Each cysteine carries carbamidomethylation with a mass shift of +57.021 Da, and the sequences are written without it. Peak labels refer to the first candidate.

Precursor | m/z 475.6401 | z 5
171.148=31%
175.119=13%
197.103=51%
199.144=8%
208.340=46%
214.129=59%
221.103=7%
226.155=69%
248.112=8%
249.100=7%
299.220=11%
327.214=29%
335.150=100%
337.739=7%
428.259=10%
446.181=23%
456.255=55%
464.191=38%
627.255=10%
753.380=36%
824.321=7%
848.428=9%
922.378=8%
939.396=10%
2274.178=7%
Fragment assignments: y1 175.12, y2 335.15, y3 464.19, y4 627.26, y7 939.40, b2 214.13, b3 327.21, b4 456.26, b7 848.43, y3-H2O 446.18, y7-NH3 922.38, b2-NH3 197.10, a3 299.22, a4 428.26, PK internal 226.16
Leading candidate: GRIEYTQHPKPKPTNYECR - 99%
Chemical formula: C103H160N32O31S
Calculated monoisotopic mass: 2373.1648 Da
Precursor error: -0.3 ppm
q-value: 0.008
Source protein: SLPTX15 (A0A646QEE0)
Position in protein: 24-42
Neutral mass: 2373.164 Da
Peptide ends: one end was not made by the enzyme

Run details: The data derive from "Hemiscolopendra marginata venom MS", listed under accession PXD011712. Sample source (organism): Hemiscolopendra marginata. Sample details: material: whole venom; treatment: spiked with E. coli protein standards. The peptides result from digestion with trypsin. Spectra from Q Exactive.